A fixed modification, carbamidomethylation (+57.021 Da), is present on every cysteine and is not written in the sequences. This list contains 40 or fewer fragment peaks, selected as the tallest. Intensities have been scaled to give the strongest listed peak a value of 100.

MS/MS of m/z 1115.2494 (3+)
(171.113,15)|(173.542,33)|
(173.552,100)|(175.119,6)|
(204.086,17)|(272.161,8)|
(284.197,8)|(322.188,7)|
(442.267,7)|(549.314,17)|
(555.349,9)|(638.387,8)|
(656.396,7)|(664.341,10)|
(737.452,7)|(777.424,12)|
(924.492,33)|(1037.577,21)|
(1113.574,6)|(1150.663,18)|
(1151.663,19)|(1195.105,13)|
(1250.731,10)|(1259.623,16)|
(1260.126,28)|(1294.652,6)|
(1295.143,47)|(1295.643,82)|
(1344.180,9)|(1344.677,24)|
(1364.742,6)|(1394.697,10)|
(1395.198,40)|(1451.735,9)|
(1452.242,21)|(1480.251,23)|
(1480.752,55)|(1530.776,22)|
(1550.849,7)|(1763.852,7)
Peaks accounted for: 171.113 = b2, 175.119 = y1, 272.161 = int. LTG, 284.197 = b3, 322.188 = y2, 442.267 = b5, 549.314 = y4, 555.349 = b6, 638.387 = b7-18, 656.396 = b7, 664.341 = y5, 737.452 = b8-18, 777.424 = y6, 924.492 = y7, 1037.577 = y8, 1113.574 = y18^2, 1150.663 = y9, 1151.663 = y9 M+1, 1195.105 = y19^2, 1259.623 = y20^2, 1260.126 = y20^2 M+1, 1295.143 = y21^2, 1295.643 = y21^2 M+1, 1344.677 = y22^2, 1364.742 = y11, 1395.198 = y23^2, 1451.735 = y24^2, 1452.242 = y24^2 M+1, 1480.251 = y25^2, 1480.752 = y25^2 M+1, 1530.776 = y26^2
Suggested sequence: VALTGLTVAEYFRDQ(deam)EGQDVLLFIDNIFR, probability 50%; or VALTGLTVAEYFRDQEGQ(deam)DVLLFIDNIFR, probability 45%
Protein's organism: Mus musculus; Neutral mass: 3342.726 Da

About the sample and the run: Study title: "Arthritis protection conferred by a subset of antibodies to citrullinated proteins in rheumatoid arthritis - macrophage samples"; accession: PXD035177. Source organism: Mus musculus. Sample details: material: macrophage protein extract; treatment: LPS stimulation overnight; dose: 500 ng/ml LPS; extract: immunoprecipitation with biotinylated monoclonal antibody. Proteolysis was carried out with trypsin. Instrument used: Orbitrap Fusion Lumos. Fragmentation used: HCD.